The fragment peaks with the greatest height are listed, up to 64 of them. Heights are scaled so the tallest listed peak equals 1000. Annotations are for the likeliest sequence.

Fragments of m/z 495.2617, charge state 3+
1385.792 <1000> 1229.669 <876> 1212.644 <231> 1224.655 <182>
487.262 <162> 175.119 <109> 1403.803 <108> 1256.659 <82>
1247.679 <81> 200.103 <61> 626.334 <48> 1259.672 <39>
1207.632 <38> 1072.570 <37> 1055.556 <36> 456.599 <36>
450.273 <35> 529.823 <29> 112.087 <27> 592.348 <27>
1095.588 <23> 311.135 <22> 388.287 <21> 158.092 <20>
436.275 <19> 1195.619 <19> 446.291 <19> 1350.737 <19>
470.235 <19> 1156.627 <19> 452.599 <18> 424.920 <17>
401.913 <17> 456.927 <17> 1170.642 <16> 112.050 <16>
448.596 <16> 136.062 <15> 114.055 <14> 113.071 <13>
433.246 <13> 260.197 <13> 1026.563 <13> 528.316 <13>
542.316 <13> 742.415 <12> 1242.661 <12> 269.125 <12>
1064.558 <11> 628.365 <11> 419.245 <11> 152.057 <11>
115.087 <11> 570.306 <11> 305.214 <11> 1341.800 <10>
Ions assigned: y1+ = 175.12; y4+ = 487.26; y7+++ = 401.91; b1+ = 114.06; y1-NH3+ = 158.09; y4-NH3+ = 470.24; y5-NH3+ = 626.33; y6-NH3++ = 529.82; b3-H3PO4+ = 311.14; b5-H3PO4++ = 450.27; b7-H3PO4++ = 542.32; Imm-R-NH3 = 112.09; whole tag = 305.21
Top candidate: [Acetyl]-AS[Phospho]QK[TMTpro]RPSQR (0.90)
PTMs: acetylation on the N-terminus, phosphorylation on S2 and a TMTpro tag on K4 | Precursor error: +0.3 ppm | Bond coverage: 4 of 8 | From protein: Myelin basic protein (Mbp, P02688) | Residues: 2-10

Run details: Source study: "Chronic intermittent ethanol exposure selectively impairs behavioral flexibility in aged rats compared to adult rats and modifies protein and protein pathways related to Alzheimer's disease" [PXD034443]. The sample comes from Rattus norvegicus. The sample was digested using trypsin. The measurements were made on Q Exactive HF.